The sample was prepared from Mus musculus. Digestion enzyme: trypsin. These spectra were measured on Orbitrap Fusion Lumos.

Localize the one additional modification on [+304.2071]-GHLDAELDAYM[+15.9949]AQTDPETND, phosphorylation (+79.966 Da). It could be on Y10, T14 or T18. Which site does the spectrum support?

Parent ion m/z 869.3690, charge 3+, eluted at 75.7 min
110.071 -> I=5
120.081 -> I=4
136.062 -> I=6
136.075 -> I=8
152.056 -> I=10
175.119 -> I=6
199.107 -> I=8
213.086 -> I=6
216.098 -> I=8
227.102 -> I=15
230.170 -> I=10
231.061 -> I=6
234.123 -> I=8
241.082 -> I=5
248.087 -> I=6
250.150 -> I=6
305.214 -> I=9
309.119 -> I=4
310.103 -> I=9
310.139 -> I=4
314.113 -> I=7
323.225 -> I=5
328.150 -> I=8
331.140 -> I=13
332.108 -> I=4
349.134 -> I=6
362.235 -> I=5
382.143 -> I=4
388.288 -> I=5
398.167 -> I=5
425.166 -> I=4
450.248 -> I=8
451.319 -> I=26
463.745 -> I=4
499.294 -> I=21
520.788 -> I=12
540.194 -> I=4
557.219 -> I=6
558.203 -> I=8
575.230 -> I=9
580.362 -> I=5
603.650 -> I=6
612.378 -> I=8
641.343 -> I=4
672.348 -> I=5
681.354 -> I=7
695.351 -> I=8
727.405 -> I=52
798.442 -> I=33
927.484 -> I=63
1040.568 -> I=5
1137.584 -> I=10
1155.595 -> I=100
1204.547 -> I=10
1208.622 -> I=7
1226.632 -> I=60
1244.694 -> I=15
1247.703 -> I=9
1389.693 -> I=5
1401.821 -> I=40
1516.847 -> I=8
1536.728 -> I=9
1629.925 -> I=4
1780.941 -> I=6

Modification at T14 explains b10^2+ at 695.351, b10 at 1389.693 and b11 at 1536.728; modification at Y10 does not. Take y3 at 349.134 and y5 at 575.230: this evidence fits T14 and not T18. The modification lies on T14, hence [+304.2071]-GHLDAELDAYM[+15.9949]AQT[+79.9663]DPETND.

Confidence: confident
Identified fragments: 248.087 y2; 349.134 y3; 575.230 y5; 362.235 b1; 499.294 b2; 250.150 b2^2+; 612.378 b3; 727.405 b4; 798.442 b5; 927.484 b6; 1040.568 b7; 520.788 b7^2+; 1155.595 b8; 1226.632 b9; 1389.693 b10; 695.351 b10^2+; 1536.728 b11; 231.061 y2-NH3; 332.108 y3-NH3; 557.219 y5-H2O; 558.203 y5-NH3; 1137.584 b8-H2O; 1208.622 b9-H2O; 199.107 internal PE-CO; 213.086 internal DP; 216.098 internal TN; 227.102 internal PE; 310.139 internal PET-H2O; 328.150 internal PET; 382.143 internal AYM[+15.9949]; 110.071 immonium H; 136.075 immonium Y; 305.214 cleaved tag